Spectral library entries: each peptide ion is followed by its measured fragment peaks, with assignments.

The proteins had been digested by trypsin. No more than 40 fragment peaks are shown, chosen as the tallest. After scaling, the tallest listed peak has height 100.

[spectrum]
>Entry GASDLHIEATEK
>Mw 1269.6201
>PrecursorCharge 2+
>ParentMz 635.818
| Mass | norm. int. | annotation |
| --- | --- | --- |
| 101.071 | 6 | a_2 |
| 110.071 | 15 | H immonium |
| 120.081 | 9 |  |
| 129.066 | 9 | b_2 |
| 129.102 | 52 | y_1-H2O |
| 130.086 | 17 | y_1-NH3 |
| 136.076 | 12 |  |
| 147.113 | 29 | y_1 |
| 175.119 | 10 |  |
| 214.118 | 9 |  |
| 214.889 | 7 |  |
| 214.902 | 9 |  |
| 226.118 | 14 |  |
| 243.144 | 8 |  |
| 244.129 | 17 |  |
| 249.159 | 38 |  |
| 251.150 | 7 |  |
| 258.144 | 10 | y_2-H2O |
| 261.155 | 100 |  |
| 277.154 | 81 |  |
| 322.186 | 8 |  |
| 331.124 | 9 | b_4 |
| 343.198 | 9 |  |
| 360.223 | 74 |  |
| 376.222 | 20 |  |
| 414.215 | 9 | y_7^2+ |
| 448.239 | 7 | y_4 |
| 470.758 | 9 | y_8^2+ |
| 490.265 | 9 |  |
| 523.287 | 28 |  |
| 571.788 | 9 | y_10^2+ |
| 577.282 | 16 | y_5 |
| 581.267 | 14 | b_6 |
| 619.347 | 9 |  |
| 626.810 | 7 | prec-H2O^2+ |
| 690.365 | 22 | y_6 |
| 694.350 | 11 | b_7 |
| 823.393 | 7 | b_8 |
| 827.423 | 18 | y_7 |
| 894.432 | 8 | b_9 |
Probability correct: 0.99

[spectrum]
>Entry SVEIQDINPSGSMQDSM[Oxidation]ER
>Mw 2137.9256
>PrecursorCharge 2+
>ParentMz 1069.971
| Mass | norm. int. | annotation |
| --- | --- | --- |
| 159.113 | 16 | a_2 |
| 187.108 | 26 | b_2 |
| 214.499 | 9 |  |
| 214.512 | 20 |  |
| 215.139 | 4 |  |
| 242.149 | 4 | int(IQ) |
| 244.092 | 12 | int(QD) |
| 316.150 | 50 | b_3 |
| 353.181 | 4 | int(EIQ-H2O) |
| 357.176 | 22 | int(IQD) |
| 371.192 | 4 | int(EIQ) |
| 401.239 | 4 | a_4 |
| 411.223 | 4 | b_4-H2O |
| 429.233 | 13 | b_4 |
| 468.208 | 10 |  |
| 471.219 | 4 | int(QDIN) |
| 474.230 | 7 | y_4-CH4SO |
| 486.218 | 15 | int(EIQD) |
| 538.228 | 13 | y_4 |
| 653.254 | 4 | y_5 |
| 654.307 | 10 | b_6-H2O |
| 672.316 | 19 | b_6 |
| 781.310 | 8 | y_6 |
| 785.404 | 8 | b_7 |
| 912.349 | 7 | y_7 |
| 999.384 | 7 | y_8 |
| 1037.577 | 9 |  |
| 1056.406 | 10 | y_9 |
| 1143.438 | 9 | y_10 |
| 1176.493 | 47 | y_11-CH4SO |
| 1222.481 | 4 | y_11-H2O |
| 1223.462 | 9 | y_11-NH3 |
| 1240.491 | 100 | y_11 |
| 1290.534 | 28 | y_12-CH4SO |
| 1354.533 | 54 | y_12 |
| 1403.611 | 6 | y_13-CH4SO |
| 1467.618 | 7 | y_13 |
| 1518.648 | 8 | y_14-CH4SO |
| 1582.652 | 12 | y_14 |
| 1710.691 | 4 | y_15 |
Probability correct: 0.99

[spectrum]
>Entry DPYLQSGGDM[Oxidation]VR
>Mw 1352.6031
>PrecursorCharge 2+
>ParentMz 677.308
| Mass | norm. int. | annotation |
| --- | --- | --- |
| 136.076 | 100 | Y immonium |
| 175.119 | 12 | y_1 |
| 185.092 | 15 | a_2 |
| 196.060 | 4 |  |
| 213.087 | 23 | b_2 |
| 233.128 | 6 | int(PY-CO) |
| 235.144 | 72 |  |
| 242.149 | 4 | int(LQ) |
| 249.159 | 5 |  |
| 261.123 | 7 | int(PY) |
| 263.138 | 18 |  |
| 358.138 | 8 | b_3-H2O |
| 376.150 | 54 | b_3 |
| 392.181 | 6 |  |
| 416.260 | 6 |  |
| 421.221 | 5 | y_3 |
| 461.238 | 4 | a_4 |
| 489.234 | 11 | b_4 |
| 545.303 | 6 |  |
| 586.292 | 9 | y_6-CH4SO |
| 616.340 | 17 |  |
| 650.292 | 13 | y_6 |
| 673.325 | 24 | y_7-CH4SO |
| 731.367 | 14 |  |
| 737.323 | 33 | y_7 |
| 783.373 | 4 |  |
| 784.357 | 10 |  |
| 801.383 | 32 | y_8-CH4SO |
| 832.414 | 22 |  |
| 847.367 | 6 | y_8-H2O |
| 848.357 | 10 | y_8-NH3 |
| 865.381 | 36 | y_8 |
| 914.467 | 19 | y_9-CH4SO |
| 961.456 | 20 |  |
| 978.466 | 19 | y_9 |
| 1072.488 | 10 |  |
| 1077.526 | 7 | y_10-CH4SO |
| 1090.499 | 52 |  |
| 1141.526 | 7 | y_10 |
| 1189.569 | 5 |  |
Probability correct: 0.99